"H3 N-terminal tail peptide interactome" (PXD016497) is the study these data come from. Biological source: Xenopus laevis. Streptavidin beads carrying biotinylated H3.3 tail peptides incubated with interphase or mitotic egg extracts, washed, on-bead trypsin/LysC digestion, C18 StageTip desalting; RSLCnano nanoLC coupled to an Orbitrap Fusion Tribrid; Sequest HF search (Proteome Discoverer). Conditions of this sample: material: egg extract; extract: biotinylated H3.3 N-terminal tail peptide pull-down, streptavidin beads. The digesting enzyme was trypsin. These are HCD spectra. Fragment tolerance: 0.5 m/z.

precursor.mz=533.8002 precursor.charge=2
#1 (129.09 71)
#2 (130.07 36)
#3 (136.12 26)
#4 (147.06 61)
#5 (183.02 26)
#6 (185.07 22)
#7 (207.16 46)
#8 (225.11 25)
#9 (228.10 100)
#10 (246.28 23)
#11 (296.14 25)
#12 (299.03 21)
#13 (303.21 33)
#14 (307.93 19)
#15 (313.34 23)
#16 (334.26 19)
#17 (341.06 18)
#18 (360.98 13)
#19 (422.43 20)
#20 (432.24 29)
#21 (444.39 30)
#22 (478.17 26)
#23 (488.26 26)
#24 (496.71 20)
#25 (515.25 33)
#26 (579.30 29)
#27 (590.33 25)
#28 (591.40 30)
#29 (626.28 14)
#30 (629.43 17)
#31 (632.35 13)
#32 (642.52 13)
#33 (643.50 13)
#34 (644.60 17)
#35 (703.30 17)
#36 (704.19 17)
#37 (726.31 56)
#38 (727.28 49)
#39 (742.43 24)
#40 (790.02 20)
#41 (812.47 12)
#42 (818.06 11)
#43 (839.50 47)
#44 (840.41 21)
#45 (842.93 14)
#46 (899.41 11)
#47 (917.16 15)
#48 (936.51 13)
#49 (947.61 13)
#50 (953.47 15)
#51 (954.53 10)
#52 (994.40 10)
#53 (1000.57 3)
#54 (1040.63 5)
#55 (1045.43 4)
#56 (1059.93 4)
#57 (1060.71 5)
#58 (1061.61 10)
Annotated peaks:
ion	m/z
y1-H2O	129.09
y1	147.06
b2	228.10
y2	246.28
y3	303.21
a3	313.34
b3	341.06
y4	432.24
b4	488.26
y5	579.30
y6	726.31
y7	839.50
y7 isotope	840.41
y8-NH3	936.51
y8	953.47
y8 isotope	954.53
Assignment: LNIFFEGVK (confidence 99%)
Mods: none; Calculated monoisotopic mass: 1065.5859 Da; Matched intensity: 42%; Cleavages seen: 8 of 8; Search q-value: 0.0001; Source protein: Exocyst complex component 1 (exoc1.S, A0A8J1M150); Residues: 794-802; Order not fixed by the main ion series: none